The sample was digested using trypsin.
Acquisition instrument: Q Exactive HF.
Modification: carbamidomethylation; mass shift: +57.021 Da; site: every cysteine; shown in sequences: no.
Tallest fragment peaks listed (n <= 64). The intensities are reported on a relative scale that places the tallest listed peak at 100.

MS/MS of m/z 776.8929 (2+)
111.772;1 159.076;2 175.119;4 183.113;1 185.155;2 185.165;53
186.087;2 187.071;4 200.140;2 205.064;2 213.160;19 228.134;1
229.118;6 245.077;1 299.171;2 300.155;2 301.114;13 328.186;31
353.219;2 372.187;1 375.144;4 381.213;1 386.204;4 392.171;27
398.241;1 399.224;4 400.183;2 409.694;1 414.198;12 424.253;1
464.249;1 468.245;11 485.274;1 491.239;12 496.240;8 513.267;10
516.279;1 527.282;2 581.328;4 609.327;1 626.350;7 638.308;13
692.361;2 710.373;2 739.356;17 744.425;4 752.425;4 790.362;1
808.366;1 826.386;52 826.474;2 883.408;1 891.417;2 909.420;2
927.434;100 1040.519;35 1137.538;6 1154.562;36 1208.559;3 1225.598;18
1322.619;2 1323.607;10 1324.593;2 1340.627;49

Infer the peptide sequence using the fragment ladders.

Precursor m/z 776.8929 at 2+ works out to 1551.771 Da neutral mass.

Here is the y series, read from the C-terminus and starting from water plus a proton (19.018):
y1 175.119: +156.101 = R
y3 392.171: +217.052 = a gap (could be C(+57.02) + G, in either order)
y4 491.239: +99.068 = V
y5 638.308: +147.069 = F
y6 739.356: +101.048 = T
y7 826.386: +87.030 = S
y8 927.434: +101.048 = T
y9 1040.519: +113.085 = L/I
y10 1154.562: +114.043 = N
y11 1225.598: +71.036 = A
y12 1340.627: +115.029 = D
From the final y ion to the whole peptide (MH+): 212.15 = a gap (could be L/I + V, in either order)

b series, reading in from the N-terminus, initial value a proton (1.007):
b2 213.160: +212.153 = a gap (could be L/I + V, in either order)
b3 328.186: +115.026 = D
b4 399.224: +71.038 = A
b5 513.267: +114.043 = N
b6 626.350: +113.083 = L/I

From these steps alone: {212.153}DANLTSTFV{217.052}R. L = Leu or Ile.

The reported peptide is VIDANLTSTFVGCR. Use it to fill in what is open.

The gap of 212.153 is VI, calculated 212.152.
The gap of 217.052 is GC[Carbamidomethyl], calculated 217.052.
Whole peptide: calculated 1551.772 Da, measured 1551.771.

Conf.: 99%
Annotation: 159.076 [int(DA-28)], 175.119 [y1], 185.165 [a2], 186.087 [int(AN)], 187.071 [int(DA)], 200.140 [int(NL-28)], 213.160 [b2], 228.134 [int(NL)], 229.118 [int(ID)], 299.171 [int(ANL)], 300.155 [int(IDA)], 301.114 [int(DAN)], 328.186 [b3], 375.144 [y3-17], 381.213 [b4-18], 392.171 [y3], 399.224 [b4], 414.198 [int(IDAN)], 485.274 [a5], 491.239 [y4], 496.240 [b5-17], 513.267 [b5], 609.327 [b6-17], 626.350 [b6], 638.308 [y5], 710.373 [b7-17], 739.356 [y6], 826.386 [y7], 909.420 [y8-18], 927.434 [y8], 1040.519 [y9], 1137.538 [y10-17], 1154.562 [y10], 1225.598 [y11], 1322.619 [y12-18], 1323.607 [y12-17], 1340.627 [y12]